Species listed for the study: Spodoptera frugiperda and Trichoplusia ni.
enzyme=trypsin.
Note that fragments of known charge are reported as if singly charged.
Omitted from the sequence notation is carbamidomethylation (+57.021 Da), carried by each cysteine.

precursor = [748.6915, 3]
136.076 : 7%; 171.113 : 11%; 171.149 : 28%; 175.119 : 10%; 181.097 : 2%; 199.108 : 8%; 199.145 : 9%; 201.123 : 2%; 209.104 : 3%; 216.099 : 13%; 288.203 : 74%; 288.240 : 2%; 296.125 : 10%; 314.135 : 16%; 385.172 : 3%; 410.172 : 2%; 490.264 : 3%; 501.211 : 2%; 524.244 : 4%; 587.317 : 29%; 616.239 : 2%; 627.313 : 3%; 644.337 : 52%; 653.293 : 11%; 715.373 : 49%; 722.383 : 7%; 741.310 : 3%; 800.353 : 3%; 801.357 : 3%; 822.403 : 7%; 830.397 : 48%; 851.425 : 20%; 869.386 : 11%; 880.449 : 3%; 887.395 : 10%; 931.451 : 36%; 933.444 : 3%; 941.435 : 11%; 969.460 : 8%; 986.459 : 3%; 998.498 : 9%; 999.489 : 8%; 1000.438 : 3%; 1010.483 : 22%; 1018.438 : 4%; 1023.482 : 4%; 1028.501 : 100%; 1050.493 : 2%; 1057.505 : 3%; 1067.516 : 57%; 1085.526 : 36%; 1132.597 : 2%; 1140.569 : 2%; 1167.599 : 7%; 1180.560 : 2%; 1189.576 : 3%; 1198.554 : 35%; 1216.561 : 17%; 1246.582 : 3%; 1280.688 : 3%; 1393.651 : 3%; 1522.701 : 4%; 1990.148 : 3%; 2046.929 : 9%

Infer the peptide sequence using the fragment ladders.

With a charge of 3+, the precursor at m/z 748.6915 amounts to 2243.053 Da as a neutral molecule.

Take water plus a proton (19.018) as the start and read the y series from the C-terminus:
y1 175.119: +156.101 = R
y2 288.203: +113.084 = L/I
y4 490.264: +202.061 = possibly A + M, or D + S
y5 587.317: +97.053 = P
y6 644.337: +57.020 = G
y7 715.373: +71.036 = A
y8 830.397: +115.024 = D
y9 931.451: +101.054 = T
y10 1028.501: +97.050 = P
y12 1246.582: +218.081 = possibly A + M(+15.99), or M + S
y13 1393.651: +147.069 = F
y14 1522.701: +129.050 = E
Last y -> MH+ (whole peptide): 721.36 = a gap of unknown composition

From a start of one proton (1.007), the b ions read from the N-terminal end:
b2 199.145: +198.138 = a mass that would fit V + V
b(n) 722.383: +523.238 = a gap of unknown composition
b(n) 851.425: +129.042 = E
b(n) 998.498: +147.073 = F
b(n) 1085.526: +87.028 = S
b(n) 1216.561: +131.035 = M

Partial sequence: [gap 198.138][gap 523.238]EFSMPTDAGP[gap 202.061]LR. L is written for L/I.

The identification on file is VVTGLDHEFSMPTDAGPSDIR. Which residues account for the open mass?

198.138: VV, 198.137 by calculation
523.238: TGLDH, 523.239 by calculation
202.061: SD, 202.059 by calculation
Calculated mass 2243.053 Da; observed 2243.053 Da.

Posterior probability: 99%
Peaks accounted for: int(GL) 171.113 | a2 171.149 | y1 175.119 | int(PT-H2O) 181.097 | int(PT) 199.108 | b2 199.145 | int(VT) 201.123 | y2 288.203 | int(PTD-H2O) 296.125 | int(PTD) 314.135 | int(PTDA) 385.172 | y4 490.264 | int(HEFS) 501.211 | y5 587.317 | y6-NH3 627.313 | y6 644.337 | y7 715.373 | b7 722.383 | y8 830.397 | b8 851.425 | y9 931.451 | b9 998.498 | y10-H2O 1010.483 | y19++ 1023.482 | y10 1028.501 | b10-H2O 1067.516 | b10 1085.526 | b11-H2O 1198.554 | b11 1216.561 | y12 1246.582 | y13 1393.651 | y14 1522.701